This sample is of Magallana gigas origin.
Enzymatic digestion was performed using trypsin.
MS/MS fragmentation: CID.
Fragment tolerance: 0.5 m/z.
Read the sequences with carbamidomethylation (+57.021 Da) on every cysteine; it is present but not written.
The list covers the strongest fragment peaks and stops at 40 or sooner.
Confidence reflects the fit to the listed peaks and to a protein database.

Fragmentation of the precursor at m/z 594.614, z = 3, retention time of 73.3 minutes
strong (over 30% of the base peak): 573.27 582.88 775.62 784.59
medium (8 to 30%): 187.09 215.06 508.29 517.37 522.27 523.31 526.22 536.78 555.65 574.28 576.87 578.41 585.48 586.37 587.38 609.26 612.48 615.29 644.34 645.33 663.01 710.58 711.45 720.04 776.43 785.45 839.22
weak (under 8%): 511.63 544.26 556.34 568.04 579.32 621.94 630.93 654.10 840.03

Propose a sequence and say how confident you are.
1. DVENTIDRETSGNFGK | 99%

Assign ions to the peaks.
- 784.59: y(14)++
- 775.62: y(14)-H2O++
- 720.04: y(13)++
- 644.34: a(6)
- 609.26: y(6)
- 578.41: b(10)-H2O++
- 587.38: b(10)++
- 536.78: b(9)++
- 612.48: y(11)++
- 187.09: a(2) or y(2)-NH3
- 522.27: y(5)
- 555.65: y(10)++
- 839.22: y(8)
- 663.01: y(12)++
- 215.06: b(2)
- 621.94: b(11)-H2O++
- 630.93: b(11)++

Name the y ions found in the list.
y5, y6, y8, y10, y11, y12, y13 and y14.

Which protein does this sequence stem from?
Annexin (CGI_10019493, K1RTF1), residues 498 to 513; number of other genes with the same peptide: 4.